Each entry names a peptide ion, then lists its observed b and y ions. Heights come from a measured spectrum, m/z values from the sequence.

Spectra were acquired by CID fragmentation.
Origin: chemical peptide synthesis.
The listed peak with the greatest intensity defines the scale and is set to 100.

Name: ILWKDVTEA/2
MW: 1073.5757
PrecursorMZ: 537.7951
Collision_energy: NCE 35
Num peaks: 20
219.098 4 y2
227.175 30 b2
271.178 1 b4++
320.145 7 y3
331.671 1 y6++
378.226 1 b6++
413.255 6 b3
419.214 1 y4
424.711 6 y7++
428.750 3 b7++
481.253 5 y8++
493.271 54 b8++
541.350 1 b4
656.377 1 b5
662.336 10 y6
755.445 14 b6
848.415 100 y7
856.493 19 b7
961.499 4 y8
985.535 6 b8

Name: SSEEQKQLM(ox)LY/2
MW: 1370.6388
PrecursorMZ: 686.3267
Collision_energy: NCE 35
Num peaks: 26
295.165 27 y2
304.114 2 b3
345.159 1 b6++
406.223 1 y6++
409.188 1 b7++
433.157 8 b4
442.201 21 y3
465.730 2 b8++
470.252 1 y7++
534.773 1 y8++
539.248 45 b9++
555.285 13 y4
561.215 18 b5
595.790 100 b10++
599.295 7 y9++
642.811 1 y10++
689.310 1 b6
811.438 19 y6
817.369 11 b7
930.453 31 b8
939.497 11 y7
1068.539 6 y8
1077.488 52 b9
1190.572 3 b10
1197.582 1 y9
1284.614 1 y10

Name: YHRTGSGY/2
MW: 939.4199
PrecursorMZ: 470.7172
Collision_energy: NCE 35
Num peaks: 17
182.081 100 y1
239.103 32 y2
301.130 18 b2
308.154 5 b5++
326.135 3 y3
351.670 29 b6++
380.180 87 b7++
383.156 4 y4
389.186 51 y7++
457.231 20 b3
484.204 4 y5
558.278 5 b4
615.300 12 b5
640.305 11 y6
702.332 43 b6
759.353 78 b7
777.364 7 y7

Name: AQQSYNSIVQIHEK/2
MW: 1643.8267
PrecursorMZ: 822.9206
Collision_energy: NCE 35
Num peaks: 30
276.155 8 y2
328.162 10 b3
413.214 60 y3
415.194 10 b4
477.274 2 y8++
526.298 43 y4
534.296 2 y9++
578.257 8 b5
615.828 2 y10++
654.357 74 y5
659.344 7 y11++
685.347 1 b12++
692.300 12 b6
723.373 68 y12++
749.868 7 b13++
753.425 100 y6
779.332 13 b7
787.402 7 y13++
866.509 32 y7
892.416 15 b8
953.541 57 y8
991.484 17 b9
1067.584 88 y9
1119.543 14 b10
1230.648 38 y10
1232.627 30 b11
1317.680 54 y11
1369.686 28 b12
1445.738 25 y12
1498.729 9 b13